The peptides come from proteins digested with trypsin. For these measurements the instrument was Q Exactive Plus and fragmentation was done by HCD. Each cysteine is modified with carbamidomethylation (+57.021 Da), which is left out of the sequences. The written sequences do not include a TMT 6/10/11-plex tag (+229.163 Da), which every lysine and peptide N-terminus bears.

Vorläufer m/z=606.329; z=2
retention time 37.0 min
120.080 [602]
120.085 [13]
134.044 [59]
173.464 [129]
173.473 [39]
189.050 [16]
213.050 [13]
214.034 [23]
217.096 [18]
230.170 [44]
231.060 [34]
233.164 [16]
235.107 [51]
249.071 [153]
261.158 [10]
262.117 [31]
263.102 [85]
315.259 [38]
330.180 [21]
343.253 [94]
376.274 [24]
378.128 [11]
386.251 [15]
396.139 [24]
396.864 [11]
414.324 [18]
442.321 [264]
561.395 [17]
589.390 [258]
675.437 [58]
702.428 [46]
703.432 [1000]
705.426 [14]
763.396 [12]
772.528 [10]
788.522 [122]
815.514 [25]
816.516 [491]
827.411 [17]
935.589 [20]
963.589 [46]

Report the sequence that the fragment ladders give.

A precursor at m/z 606.329 with charge 2+ means a neutral mass of 1210.643 Da.

y series, read from the C-terminus, beginning at water plus a proton (19.018):
y1 134.044: +115.026 = D
y2 249.071: +115.027 = D
y3 396.139: +147.068 = F
From the end of the y ladder to the whole peptide (MH+): 815.51 = a stretch of undetermined residues

With a proton (1.007) as the starting point, the b ladder from the N-terminus reads:
b1 343.253: +342.246 = L/I with the terminal +229.16
b2 442.321: +99.068 = V
b3 589.390: +147.069 = F
b4 703.432: +114.042 = N
b5 816.516: +113.084 = L/I
b6 963.589: +147.073 = F
Final b -> MH+ less water: 230.05 = maybe D + D

The matching sequence is IVFNLFDD, which has a calculated mass of 1210.644 Da. Telling L from I takes more than these masses.

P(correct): 99%
Fragment ions: b4 703.43, immonium F 120.08, b5 816.52, b2 442.32, b3 589.39, y2 249.07, a5 788.52, b1 343.25, internal FD 263.10, y1 134.04, a4 675.44, internal FD-CO 235.11, b6 963.59, intact tag 230.17, a1 315.26, y2-H2O 231.06, internal FN 262.12, y3 396.14, a6 935.59, a2 414.32, a3 561.40, internal LF-CO 233.16, y3-H2O 378.13, internal LF 261.16